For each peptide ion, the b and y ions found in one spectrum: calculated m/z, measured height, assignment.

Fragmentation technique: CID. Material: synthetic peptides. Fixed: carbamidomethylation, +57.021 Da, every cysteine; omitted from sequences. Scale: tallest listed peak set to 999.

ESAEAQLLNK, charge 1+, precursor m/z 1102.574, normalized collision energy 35
374.240 182 y3
417.162 41 b4
487.324 828 y4
488.199 87 b5
615.382 381 y5
616.257 282 b6
686.420 999 y6
729.341 738 b7
815.462 271 y7
842.425 730 b8
886.499 344 y8
956.468 365 b9
973.531 433 y9

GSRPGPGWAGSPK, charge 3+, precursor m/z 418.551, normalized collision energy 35
145.061 6 b2
147.113 11 y1
166.102 1 y3^2
199.611 11 b4^2
228.122 41 b5^2
230.132 64 y5^2
244.166 30 y2
276.648 88 b6^2
301.162 102 b3
305.159 185 b7^2
323.171 247 y6^2
331.198 33 y3
388.219 583 y4
398.198 786 b8^2
398.215 786 b4
400.208 109 y8^2
428.719 3 y9^2
433.717 999 b9^2
455.236 84 b5
459.256 649 y5
462.228 49 b10^2
477.246 141 y10^2
505.744 51 b11^2
552.289 3 b6
554.270 12 b12^2
555.296 68 y11^2
598.812 4 y12^2
609.310 175 b7
645.336 110 y6
702.357 74 y7
795.390 37 b8
799.410 1 y8
856.431 1 y9
866.427 1 b9
923.448 1 b10
953.484 1 y10

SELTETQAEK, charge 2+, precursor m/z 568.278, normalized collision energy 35
276.155 48 y2
288.653 1 y5^2
330.166 280 b3
347.193 119 y3
353.174 1 y6^2
403.698 10 y7^2
431.214 203 b4
475.251 125 y4
524.761 57 y9^2
576.299 426 y5
661.304 53 b6
705.341 503 y6
789.362 94 b7
806.389 999 y7
860.400 55 b8
919.473 922 y8
989.442 129 b9
1048.516 2 y9

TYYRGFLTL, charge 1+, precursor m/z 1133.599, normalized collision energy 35
346.234 8 y3
428.182 72 b3
493.302 8 y4
550.324 29 y5
584.283 999 b4
641.304 107 b5
706.425 161 y6
788.373 180 b6
869.488 262 y7
901.457 414 b7
1002.504 659 b8
1032.551 171 y8

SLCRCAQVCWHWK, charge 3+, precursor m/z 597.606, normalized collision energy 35
201.123 153 b2
259.131 58 b4^2
328.669 65 y4^2
333.192 322 y2
339.147 302 b5^2
361.154 17 b3
374.665 60 b6^2
438.694 191 b7^2
458.218 161 y6^2
470.251 510 y3
488.229 447 b8^2
517.255 140 b4
522.248 165 y7^2
557.766 237 y8^2
568.244 349 b9^2
656.330 201 y4
661.284 57 b10^2
677.286 161 b5
715.832 262 y10^2
729.813 590 b11^2
748.323 150 b6
795.847 999 y11^2
816.361 518 y5
822.853 141 b12^2
876.381 159 b7
915.429 398 y6
975.450 162 b8
1043.488 52 y7
1114.525 6 y8
1135.481 33 b9
1321.560 50 b10